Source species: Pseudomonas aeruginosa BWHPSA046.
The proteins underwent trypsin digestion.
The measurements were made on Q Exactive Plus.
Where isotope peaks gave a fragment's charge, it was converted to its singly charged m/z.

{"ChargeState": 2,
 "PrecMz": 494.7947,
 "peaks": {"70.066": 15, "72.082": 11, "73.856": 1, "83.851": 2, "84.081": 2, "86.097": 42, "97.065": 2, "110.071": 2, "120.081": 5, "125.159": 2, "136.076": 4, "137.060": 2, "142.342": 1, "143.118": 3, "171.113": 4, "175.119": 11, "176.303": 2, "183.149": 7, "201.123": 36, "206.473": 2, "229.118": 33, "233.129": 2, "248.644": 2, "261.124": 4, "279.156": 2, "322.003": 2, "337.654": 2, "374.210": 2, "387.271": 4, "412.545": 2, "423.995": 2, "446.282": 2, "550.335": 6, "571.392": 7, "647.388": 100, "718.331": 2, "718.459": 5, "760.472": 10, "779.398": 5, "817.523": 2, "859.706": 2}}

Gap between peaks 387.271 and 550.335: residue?
gap=163.064; residue=tyrosine (Y); residue mass=163.063

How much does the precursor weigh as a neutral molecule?
987.575 Da, which is the difference m/z − 1.00728 multiplied by 2.

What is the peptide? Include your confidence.
DLLPYLVR
Chance of being right: 0.99
Runners-up: none

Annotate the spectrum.
175.119 -> y1, 387.271 -> y3, 550.335 -> y4, 647.388 -> y5, 760.472 -> y6, 229.118 -> b2, 201.123 -> a2, 233.129 -> int. PY-CO, 261.124 -> int. PY, 374.210 -> int. LPY, 70.066 -> Imm-P, 72.082 -> Imm-V, 86.097 -> Imm-L/I, 136.076 -> Imm-Y

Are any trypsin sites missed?
None.